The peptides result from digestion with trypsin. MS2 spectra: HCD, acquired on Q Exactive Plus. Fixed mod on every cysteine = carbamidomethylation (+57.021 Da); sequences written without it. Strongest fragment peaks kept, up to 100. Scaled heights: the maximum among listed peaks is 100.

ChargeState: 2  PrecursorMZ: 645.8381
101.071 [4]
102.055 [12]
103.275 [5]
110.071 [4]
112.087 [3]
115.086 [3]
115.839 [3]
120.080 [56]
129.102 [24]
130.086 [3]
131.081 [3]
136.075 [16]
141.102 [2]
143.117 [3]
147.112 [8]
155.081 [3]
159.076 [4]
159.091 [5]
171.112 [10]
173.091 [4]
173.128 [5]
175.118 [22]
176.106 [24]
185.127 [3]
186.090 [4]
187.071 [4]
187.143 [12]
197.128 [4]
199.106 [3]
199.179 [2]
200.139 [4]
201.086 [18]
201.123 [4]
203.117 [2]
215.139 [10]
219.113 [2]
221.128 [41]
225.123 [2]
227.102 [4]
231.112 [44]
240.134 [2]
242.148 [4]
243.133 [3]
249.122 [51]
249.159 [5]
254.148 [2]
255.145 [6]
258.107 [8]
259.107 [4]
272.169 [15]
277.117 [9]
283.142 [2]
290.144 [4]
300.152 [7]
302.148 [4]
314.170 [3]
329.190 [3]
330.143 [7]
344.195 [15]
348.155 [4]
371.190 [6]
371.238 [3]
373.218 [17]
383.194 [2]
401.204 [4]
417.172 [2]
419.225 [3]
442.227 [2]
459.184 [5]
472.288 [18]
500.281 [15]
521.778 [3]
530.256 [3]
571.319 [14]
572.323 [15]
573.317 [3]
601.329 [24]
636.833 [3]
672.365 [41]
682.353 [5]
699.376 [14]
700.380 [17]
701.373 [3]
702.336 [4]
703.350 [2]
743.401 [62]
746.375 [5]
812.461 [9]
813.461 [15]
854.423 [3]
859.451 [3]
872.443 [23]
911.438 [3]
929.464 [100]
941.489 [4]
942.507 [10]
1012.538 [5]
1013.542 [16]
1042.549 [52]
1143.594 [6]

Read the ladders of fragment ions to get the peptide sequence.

The precursor ion (m/z 645.8381, charge 2+) has a neutral mass of 1289.662 Da.

y ions, from the C-terminus, starting at water plus a proton (19.018):
y1 175.118: +156.100 = R
y2 272.169: +97.051 = P
y3 373.218: +101.049 = T
y4 472.288: +99.070 = V
y5 601.329: +129.041 = E
y6 672.365: +71.036 = A
y7 743.401: +71.036 = A
y8 872.443: +129.042 = E
y9 929.464: +57.021 = G
y10 1042.549: +113.085 = L/I
y11 1143.594: +101.045 = T
Delta mass, final y ion to intact peptide (MH+): 147.07 = F

The b ions, taken from the N-terminus, build up from a proton (1.007):
b2 249.122: +248.115 = maybe F + T; order not shown
b4 419.225: +170.103 = maybe A + V, or G + L/I; order not shown

FTLGEAAEVTPR matches; calculated mass 1289.662 Da. Caveat: nothing in these steps tells L from I.

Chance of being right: 0.99
Peak identities: 929.464 is y9, 743.401 is y7, 120.080 is Imm-F, 1042.549 is y10, 249.122 is b2, 231.112 is b2-H2O, 672.365 is y6, 221.128 is a2, 601.329 is y5, 872.443 is y8, 175.118 is y1, 201.086 is internal EA, 472.288 is y4, 373.218 is y3, 272.169 is y2, 344.195 is b3-H2O, 102.055 is Imm-E, 187.143 is internal TL-CO, 171.112 is internal LG, 215.139 is internal TL, 258.107 is internal GEA, 300.152 is internal LGE, 371.190 is internal LGEA, 255.145 is y2-NH3, 1143.594 is y11, 173.128 is internal VT-CO, 197.128 is internal TL-H2O, 187.071 is internal GE, 159.076 is internal GE-CO, 201.123 is internal VT, 173.091 is internal EA-CO, 401.204 is internal TLGE, 636.833 is precursor-H2O^2, 199.106 is internal TP, 143.117 is internal LG-CO, 419.225 is b4, 521.778 is y10^2, 530.256 is b5-H2O, 112.087 is Imm-R-NH3